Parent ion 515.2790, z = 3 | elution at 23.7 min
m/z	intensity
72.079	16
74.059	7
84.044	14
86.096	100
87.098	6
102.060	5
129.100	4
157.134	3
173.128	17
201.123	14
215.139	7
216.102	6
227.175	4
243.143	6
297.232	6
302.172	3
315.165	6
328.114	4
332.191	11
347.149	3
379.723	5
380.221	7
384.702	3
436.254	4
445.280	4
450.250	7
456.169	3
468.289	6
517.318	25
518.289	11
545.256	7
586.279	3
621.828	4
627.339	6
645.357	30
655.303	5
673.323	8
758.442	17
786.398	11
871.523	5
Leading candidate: SLTNEQIIEAIGQK
Match confidence: very high, 99%
PTMs: none | Chemical formula: C66H114N18O24 | Theoretical neutral mass: 1542.8253 Da | Mass error: -6.6 ppm | Bond coverage: 8 of 13 | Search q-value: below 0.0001
Fragment annotation: 74.059 -> T immonium, 84.044 -> E-H2O immonium, 86.096 -> L/I immonium, 173.128 -> a2, 201.123 -> b2, 215.139 -> int(LT), 227.175 -> int(II), 302.172 -> b3, 315.165 -> y3-NH3, 332.191 -> y3, 379.723 -> y7 2+, 445.280 -> y4, 545.256 -> b5, 621.828 -> y11 2+, 627.339 -> y6-H2O, 645.357 -> y6, 655.303 -> b6-H2O, 673.323 -> b6, 758.442 -> y7, 786.398 -> b7, 871.523 -> y8

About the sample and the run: Taxon: Pseudomonas putida KT2440. Cell pellet proteins extracted, quantified by BioRad DC assay, reduced, alkylated, trypsin digested; 20 ug peptides analysed on Agilent 1290 UHPLC coupled to 6550 iFunnel Q-TOF. Conditions of this sample: strain: KT2440; material: cell pellet; time: 10 hours. Peptides were generated by digestion with trypsin. Instrument: 6550 iFunnel Q-TOF LC/MS.